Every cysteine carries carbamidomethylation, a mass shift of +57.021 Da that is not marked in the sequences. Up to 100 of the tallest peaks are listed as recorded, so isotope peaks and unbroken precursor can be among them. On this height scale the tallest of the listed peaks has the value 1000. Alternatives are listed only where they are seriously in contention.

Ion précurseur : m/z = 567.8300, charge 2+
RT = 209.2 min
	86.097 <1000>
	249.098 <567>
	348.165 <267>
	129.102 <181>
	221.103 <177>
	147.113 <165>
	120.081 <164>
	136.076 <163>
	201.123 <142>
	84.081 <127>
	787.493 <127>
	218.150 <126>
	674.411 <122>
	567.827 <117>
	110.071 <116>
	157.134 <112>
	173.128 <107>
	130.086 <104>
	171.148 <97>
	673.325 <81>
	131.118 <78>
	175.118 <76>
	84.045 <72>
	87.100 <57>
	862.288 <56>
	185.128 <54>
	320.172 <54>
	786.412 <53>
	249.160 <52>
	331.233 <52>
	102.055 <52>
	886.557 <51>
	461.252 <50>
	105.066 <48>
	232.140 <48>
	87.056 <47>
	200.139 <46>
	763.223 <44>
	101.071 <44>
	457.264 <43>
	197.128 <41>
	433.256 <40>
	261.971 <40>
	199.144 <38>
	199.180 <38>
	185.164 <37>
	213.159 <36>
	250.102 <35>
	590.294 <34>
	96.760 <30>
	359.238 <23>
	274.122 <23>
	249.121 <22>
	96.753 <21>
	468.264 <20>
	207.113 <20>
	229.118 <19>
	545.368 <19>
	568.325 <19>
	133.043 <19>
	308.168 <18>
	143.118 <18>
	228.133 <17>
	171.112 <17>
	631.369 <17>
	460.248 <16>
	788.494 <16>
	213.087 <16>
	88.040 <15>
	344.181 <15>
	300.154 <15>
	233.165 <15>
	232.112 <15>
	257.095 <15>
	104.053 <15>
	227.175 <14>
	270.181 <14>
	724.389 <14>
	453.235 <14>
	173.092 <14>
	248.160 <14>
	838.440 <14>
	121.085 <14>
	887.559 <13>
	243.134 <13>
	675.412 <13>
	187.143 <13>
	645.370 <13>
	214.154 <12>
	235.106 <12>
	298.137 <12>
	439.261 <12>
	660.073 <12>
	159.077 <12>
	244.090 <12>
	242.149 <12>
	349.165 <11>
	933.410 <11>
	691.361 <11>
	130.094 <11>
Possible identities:
* (-17.03)-QHVIETLLAK | 99%
Modifications: cyclisation to pyroglutamate on the N-terminus; Molecular formula: C52H87N13O15; Precursor error: +0.9 ppm; Matched intensity: 72%; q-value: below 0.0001; Measured neutral mass: 1133.645 Da
Fragment matches:
- y1, 147.113
- y2, 218.150
- y3, 331.233
- y5, 545.368
- y6, 674.411
- y7, 787.493
- y8, 886.557
- b2, 249.098
- b3, 348.165
- b4, 461.252
- b5, 590.294
- y1-H2O, 129.102
- y1-NH3, 130.086
- y2-H2O, 200.139
- y2-NH3, 201.123
- b6-H2O, 673.325
- b7-H2O, 786.412
- a1, 84.045
- a2, 221.103
- a3, 320.172
- a4, 433.256
- precursor(2+), 567.827
- LA-CO internal, 157.134
- LA internal, 185.128
- VI-CO internal, 185.164
- LL-CO internal, 199.180
- VI internal, 213.159
- LL internal, 227.175
- IE internal, 243.134
- IET internal, 344.181
- IETL internal, 457.264
- immonium K-NH3, 84.081
- immonium L/I, 86.097
- immonium Q, 101.071
- immonium E, 102.055
- immonium H, 110.071
- immonium L/I M+1, 87.100
- b2 M+1, 250.102
- b3 M+1, 349.165
- precursor(2+) M+1, 568.325
- y6 M+1, 675.412
- y7 M+1, 788.494
- y8 M+1, 887.559

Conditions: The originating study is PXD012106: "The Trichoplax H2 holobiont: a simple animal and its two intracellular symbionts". Source organism: Trichoplax sp. H2. Conditions of this sample: material: whole animals. The proteins were cleaved with trypsin. Which instrument and fragmentation? Q Exactive and HCD.